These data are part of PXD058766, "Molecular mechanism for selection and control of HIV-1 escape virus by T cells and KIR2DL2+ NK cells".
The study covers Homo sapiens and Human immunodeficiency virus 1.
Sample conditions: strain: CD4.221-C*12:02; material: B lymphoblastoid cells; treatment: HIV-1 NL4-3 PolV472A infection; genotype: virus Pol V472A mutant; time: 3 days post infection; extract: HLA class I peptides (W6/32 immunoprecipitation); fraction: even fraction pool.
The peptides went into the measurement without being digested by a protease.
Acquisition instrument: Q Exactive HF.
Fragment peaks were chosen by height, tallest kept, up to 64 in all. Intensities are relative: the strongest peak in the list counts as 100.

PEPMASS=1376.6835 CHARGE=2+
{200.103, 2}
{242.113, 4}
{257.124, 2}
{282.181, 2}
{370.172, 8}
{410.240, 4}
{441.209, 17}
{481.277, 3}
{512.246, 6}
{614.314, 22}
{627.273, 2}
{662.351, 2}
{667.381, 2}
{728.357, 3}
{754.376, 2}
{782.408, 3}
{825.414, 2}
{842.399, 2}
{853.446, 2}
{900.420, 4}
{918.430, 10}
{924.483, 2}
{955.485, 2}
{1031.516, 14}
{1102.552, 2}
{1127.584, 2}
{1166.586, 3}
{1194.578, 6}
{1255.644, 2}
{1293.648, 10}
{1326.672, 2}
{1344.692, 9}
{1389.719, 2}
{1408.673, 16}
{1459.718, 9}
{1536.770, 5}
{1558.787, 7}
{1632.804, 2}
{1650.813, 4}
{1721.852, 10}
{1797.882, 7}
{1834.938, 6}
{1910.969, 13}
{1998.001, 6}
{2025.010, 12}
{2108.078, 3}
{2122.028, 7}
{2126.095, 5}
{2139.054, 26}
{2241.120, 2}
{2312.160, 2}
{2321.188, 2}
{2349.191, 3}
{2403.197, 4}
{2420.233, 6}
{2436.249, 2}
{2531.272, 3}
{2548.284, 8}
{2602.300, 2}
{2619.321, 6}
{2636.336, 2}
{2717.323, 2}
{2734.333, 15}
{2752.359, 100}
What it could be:
#1 (ac)-AQQAADKYLYVDKNFINNPLAQAD | 99%
Elemental formula: C123H186N32O40; Calculated mass: 2751.3504 Da; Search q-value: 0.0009; Source protein: Myosin-9 (MYH9, P35579); Position in protein: 2-25; Protein's organism: Homo sapiens; Residues whose order the peaks leave open: A1-Q2, P19-L20
Labelled peaks: {"precursor": 2752.359, "b18": 2139.054, "y6": 614.314, "b4": 441.209, "b12": 1408.673, "b9": 1031.516, "b16": 1910.969, "b17": 2025.010, "b11": 1293.648, "b8": 918.430, "y15": 1721.852, "y12": 1344.692, "y13": 1459.718, "b22": 2548.284, "b3": 370.172, "b15": 1797.882, "y14": 1558.787, "b18-NH3": 2122.028, "b10": 1194.578, "y17": 1998.001, "b23": 2619.321, "y16": 1834.938, "b5": 512.246, "b21": 2420.233, "y18": 2126.095, "b13": 1536.770, "b2": 242.113, "internal PLAQ": 410.240, "b14": 1650.813, "b21-NH3": 2403.197, "b8-H2O": 900.420, "b20": 2349.191, "y7": 728.357, "b22-NH3": 2531.272, "internal PLAQA": 481.277, "y18-H2O": 2108.078, "b20-NH3^2": 1166.586, "y8": 842.399, "a20": 2321.188, "b23-NH3": 2602.300, "b14-H2O": 1632.804, "y12-H2O": 1326.672, "b6": 627.273, "internal QQ": 257.124, "y19": 2241.120, "internal QA": 200.103, "internal PLA": 282.181, "y9": 955.485, "y20": 2312.160, "y10": 1102.552}